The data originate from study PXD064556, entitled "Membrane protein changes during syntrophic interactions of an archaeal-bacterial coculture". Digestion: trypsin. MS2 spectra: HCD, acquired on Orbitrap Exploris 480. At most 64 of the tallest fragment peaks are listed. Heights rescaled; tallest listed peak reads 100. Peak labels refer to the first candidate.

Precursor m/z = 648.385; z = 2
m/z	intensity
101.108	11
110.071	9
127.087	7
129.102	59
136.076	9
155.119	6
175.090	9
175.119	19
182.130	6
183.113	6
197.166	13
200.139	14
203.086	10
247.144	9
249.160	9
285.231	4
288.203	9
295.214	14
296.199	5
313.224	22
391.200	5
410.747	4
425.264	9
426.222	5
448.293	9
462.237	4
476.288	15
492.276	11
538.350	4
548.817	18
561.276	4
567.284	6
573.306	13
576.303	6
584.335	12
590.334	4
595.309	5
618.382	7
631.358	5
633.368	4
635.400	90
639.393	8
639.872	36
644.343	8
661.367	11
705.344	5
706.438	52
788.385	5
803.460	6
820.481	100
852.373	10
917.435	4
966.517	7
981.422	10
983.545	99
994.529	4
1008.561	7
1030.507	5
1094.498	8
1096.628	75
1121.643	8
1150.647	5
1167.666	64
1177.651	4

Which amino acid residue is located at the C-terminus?
Arginine (R).

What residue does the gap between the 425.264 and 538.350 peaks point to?
The residue mass of leucine or isoleucine (L/I) is 113.084, which matches the gap of 113.086.

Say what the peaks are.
{"y7+": 820.481, "y8+": 983.545, "y5+": 635.400, "y9+": 1096.628, "y10+": 1167.666, "y6+": 706.438, "precursor-NH3++": 639.872, "b3+": 313.224, "y1+": 175.119, "y9++": 548.817, "b4+": 476.288, "b2+": 200.139, "b3-H2O+": 295.214, "b5-NH3+": 573.306, "y10++": 584.335, "a1+": 101.108, "b6+": 661.367, "y8++": 492.276, "a4+": 448.293, "imm(H)": 110.071, "imm(Y)": 136.076, "y2+": 288.203, "y3+": 425.264, "b6-NH3+": 644.343, "b10+": 1121.643, "y8-NH3+": 966.517, "b9+": 1008.561, "b2-H2O+": 182.130, "b2-NH3+": 183.113, "y7-NH3+": 803.460, "internal LYN": 391.200, "y10-NH3+": 1150.647, "b3-NH3+": 296.199, "a3+": 285.231, "b5+": 590.334, "y4+": 538.350, "internal ALYN": 462.237, "y7++": 410.747}

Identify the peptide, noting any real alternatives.
KALYNAPLHLR (0.99)
Probably co-isolated: AMLEM(+15.99)ESDNLK [z=2] - b2+ 203.086, y5+ 576.303, y6+ 705.344, y7+ 852.373, y8+ 981.422